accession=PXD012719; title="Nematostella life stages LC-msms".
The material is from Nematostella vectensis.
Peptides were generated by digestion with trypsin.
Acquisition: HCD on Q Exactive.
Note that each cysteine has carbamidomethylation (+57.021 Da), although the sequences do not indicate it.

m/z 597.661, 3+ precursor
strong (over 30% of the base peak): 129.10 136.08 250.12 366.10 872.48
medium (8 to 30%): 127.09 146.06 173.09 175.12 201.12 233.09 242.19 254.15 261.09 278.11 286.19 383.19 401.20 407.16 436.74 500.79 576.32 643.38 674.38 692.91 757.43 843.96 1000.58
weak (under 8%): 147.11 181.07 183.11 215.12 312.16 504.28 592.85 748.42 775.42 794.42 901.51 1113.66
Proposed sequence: NYEVTAIKPTGITLDR, high, 99%
Modifications: none
Elemental formula: C79H131N21O26
Intensity explained: 66%
From protein: 2-oxoglutarate dehydrogenase complex component E1 (NEMVEDRAFT_v1g189628, A7SGK7)
Residues: 531-546
Order not shown by the fragments: N1-Y2, G11-I12, T13-D15
Fragment assignments:
* 872.48 = y8
* 250.12 = a2
* 136.08 = imm Y
* 278.11 = b2
* 407.16 = b3
* 643.38 = y12^2
* 1000.58 = y9
* 175.12 = y1
* 500.79 = y9^2
* 757.43 = y14^2
* 692.91 = y13^2
* 261.09 = b2-NH3
* 436.74 = y8^2
* 201.12 = int. VT
* 674.38 = y6
* 173.09 = int. TA
* 401.20 = int. EVTA
* 242.19 = int. IK
* 592.85 = y11^2
* 775.42 = y7
* 183.11 = int. VT-H2O
* 504.28 = y4
* 1113.66 = y10
* 748.42 = y14-H2O^2